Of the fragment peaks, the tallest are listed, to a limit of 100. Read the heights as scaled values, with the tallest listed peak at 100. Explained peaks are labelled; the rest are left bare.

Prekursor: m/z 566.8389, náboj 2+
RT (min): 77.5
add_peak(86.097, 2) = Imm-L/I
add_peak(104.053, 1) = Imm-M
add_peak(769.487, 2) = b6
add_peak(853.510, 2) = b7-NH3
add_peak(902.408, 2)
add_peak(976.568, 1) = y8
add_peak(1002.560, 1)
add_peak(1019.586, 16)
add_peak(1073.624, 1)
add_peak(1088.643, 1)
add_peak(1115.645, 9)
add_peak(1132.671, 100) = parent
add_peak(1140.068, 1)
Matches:
  RVMIIRTML (very likely, 90%)
Formula: C49H93N15O11S2; Calculated mass: 1131.6620 Da; Backbone bonds with an ion: 2 of 8; From protein: RuvB-like 1 (RUVBL1, Q9Y265); Residues: 357-365; Taxon: Homo sapiens; Measured neutral mass: 1131.663 Da; Order not fixed by the main ion series: V2-R6, T7-L9

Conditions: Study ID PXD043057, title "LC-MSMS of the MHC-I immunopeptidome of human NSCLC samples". The sample derives from Homo sapiens. Recorded for this sample: material: lung tumor tissue; clinical group: non-small cell lung carcinoma; extract: MHC class I immunoprecipitation (W6/32), eluted peptides. A protease was not used on the sample before the peptides were measured. Acquisition was done on orbitrap.